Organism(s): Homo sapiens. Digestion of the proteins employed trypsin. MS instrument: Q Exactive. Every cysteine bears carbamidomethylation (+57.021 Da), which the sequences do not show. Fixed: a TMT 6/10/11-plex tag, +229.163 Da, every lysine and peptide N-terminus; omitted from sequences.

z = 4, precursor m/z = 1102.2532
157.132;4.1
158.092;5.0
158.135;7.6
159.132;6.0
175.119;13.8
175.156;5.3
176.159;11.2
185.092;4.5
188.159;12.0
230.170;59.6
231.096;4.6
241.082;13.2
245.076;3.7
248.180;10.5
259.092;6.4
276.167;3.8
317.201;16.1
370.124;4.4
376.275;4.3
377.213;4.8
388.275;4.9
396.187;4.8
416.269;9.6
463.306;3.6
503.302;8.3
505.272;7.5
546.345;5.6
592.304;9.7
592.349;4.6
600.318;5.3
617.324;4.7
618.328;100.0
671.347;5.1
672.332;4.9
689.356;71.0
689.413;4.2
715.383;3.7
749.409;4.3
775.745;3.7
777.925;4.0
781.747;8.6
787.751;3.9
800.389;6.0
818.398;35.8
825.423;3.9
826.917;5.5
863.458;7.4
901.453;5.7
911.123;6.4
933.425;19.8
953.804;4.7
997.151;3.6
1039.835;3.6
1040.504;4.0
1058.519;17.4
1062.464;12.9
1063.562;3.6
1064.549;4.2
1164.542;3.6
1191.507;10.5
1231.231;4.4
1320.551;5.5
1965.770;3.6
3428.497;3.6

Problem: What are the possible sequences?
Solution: SVSDPVEDKKEQES[Phospho]DEEEEEEEEDEPSGATTR (0.90)

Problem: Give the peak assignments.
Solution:
m/z 175.12: y1
m/z 276.17: y2
m/z 377.21: y3
m/z 505.27: y5
m/z 592.30: y6
m/z 689.36: y7
m/z 818.40: y8
m/z 933.43: y9
m/z 1062.46: y10
m/z 1191.51: y11
m/z 1320.55: y12
m/z 1965.77: y17
m/z 317.20: b1
m/z 416.27: b2
m/z 503.30: b3
m/z 618.33: b4
m/z 715.38: b5
m/z 1058.52: b8
m/z 158.09: y1-NH3
m/z 671.35: y7-H2O
m/z 672.33: y7-NH3
m/z 800.39: y8-H2O
m/z 600.32: b4-H2O
m/z 1040.50: b8-H2O
m/z 388.28: a2
m/z 185.09: int. PS
m/z 231.10: int. EE-CO
m/z 241.08: int. EE-H2O
m/z 245.08: int. ED
m/z 259.09: int. EE
m/z 230.17: cleaved tag

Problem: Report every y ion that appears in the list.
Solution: y1, y2, y3, y5, y6, y7, y8, y9, y10, y11, y12 and y17.

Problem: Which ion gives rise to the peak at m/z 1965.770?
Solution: m/z 1965.770 is due to y17, that is, the last 17 residues (EEEEEEEEDEPSGATTR), charge 1+.

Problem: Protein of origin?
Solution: Biorientation of chromosomes in cell division protein 1-like 1 (BOD1L1, Q8NFC6), residues 2973 to 3004.